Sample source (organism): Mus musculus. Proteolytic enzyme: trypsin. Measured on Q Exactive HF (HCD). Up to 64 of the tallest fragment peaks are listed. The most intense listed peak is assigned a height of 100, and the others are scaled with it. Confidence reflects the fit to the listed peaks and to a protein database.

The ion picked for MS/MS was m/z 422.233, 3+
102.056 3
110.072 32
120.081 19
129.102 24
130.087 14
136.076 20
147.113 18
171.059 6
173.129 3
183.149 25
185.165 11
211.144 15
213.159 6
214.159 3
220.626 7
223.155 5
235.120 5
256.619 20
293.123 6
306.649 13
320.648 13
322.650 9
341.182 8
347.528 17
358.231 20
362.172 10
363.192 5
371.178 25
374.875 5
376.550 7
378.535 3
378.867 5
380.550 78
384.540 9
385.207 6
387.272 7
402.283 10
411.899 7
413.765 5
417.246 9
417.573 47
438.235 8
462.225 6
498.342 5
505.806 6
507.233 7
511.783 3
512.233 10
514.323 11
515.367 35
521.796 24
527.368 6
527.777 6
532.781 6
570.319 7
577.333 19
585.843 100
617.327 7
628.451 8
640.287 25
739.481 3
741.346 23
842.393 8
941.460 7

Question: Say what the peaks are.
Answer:
507.233 → y4
322.650 → y5²⁺
741.346 → y6
371.178 → y6²⁺
842.393 → y7
941.460 → y8
527.777 → y9²⁺
384.540 → y10³⁺
211.144 → b2
362.172 → y6-H2O²⁺
462.225 → y8-H2O²⁺
183.149 → a2
110.072 → imm(H)

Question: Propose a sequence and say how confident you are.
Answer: LPLVTPHTQCR
How sure: 0.99
Lower-ranked matches: -